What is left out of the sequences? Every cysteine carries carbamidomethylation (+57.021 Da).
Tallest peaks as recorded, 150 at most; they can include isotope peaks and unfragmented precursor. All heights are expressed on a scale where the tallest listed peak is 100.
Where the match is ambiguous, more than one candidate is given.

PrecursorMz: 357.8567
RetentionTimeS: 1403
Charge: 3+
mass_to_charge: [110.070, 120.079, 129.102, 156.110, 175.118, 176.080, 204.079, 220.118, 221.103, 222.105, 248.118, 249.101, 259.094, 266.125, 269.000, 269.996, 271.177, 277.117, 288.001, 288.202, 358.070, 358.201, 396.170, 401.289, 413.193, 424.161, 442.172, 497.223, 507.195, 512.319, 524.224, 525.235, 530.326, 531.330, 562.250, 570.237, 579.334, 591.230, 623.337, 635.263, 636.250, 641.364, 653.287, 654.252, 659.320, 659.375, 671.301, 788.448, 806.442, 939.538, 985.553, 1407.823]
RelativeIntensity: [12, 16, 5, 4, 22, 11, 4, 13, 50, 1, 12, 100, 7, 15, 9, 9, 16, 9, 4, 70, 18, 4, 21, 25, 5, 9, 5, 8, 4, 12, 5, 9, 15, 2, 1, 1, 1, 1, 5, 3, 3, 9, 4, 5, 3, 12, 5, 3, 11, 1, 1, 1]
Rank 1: QHFEEILR
P(correct): 99%
Modifications: none
Formula: C48H74N14O14
Mass error: -2.4 ppm
Explained intensity: 66%
Backbone bonds with an ion: 6 of 7
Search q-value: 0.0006
From protein: Serpin domain-containing protein (U3KMJ3)
Position in protein: 292-299
Protein's organism: Oryctolagus cuniculus
Ions assigned: {"110.070": "imm(H)", "120.079": "imm(F)", "175.118": "y1", "248.118": "b2-H2O", "249.101": "b2-NH3", "259.094": "int(EE)", "266.125": "b2", "271.177": "y2-NH3", "277.117": "int(FE)", "288.202": "y2", "396.170": "b3-NH3", "401.289": "y3", "413.193": "b3", "512.319": "y4-H2O", "524.224": "b4-H2O", "530.326": "y4", "531.330": "y4 M+1", "641.364": "y5-H2O", "654.252": "b5-NH3", "659.375": "y5", "806.442": "y6"}

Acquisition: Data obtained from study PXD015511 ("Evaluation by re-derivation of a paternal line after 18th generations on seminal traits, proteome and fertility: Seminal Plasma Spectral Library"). Species: Oryctolagus cuniculus. Experimental condition: strain: paternal line R; material: seminal plasma; extract: 1D SDS-PAGE gel slices, in-gel trypsin digest. The digest was prepared with trypsin. Analysis was carried out on TripleTOF 5600.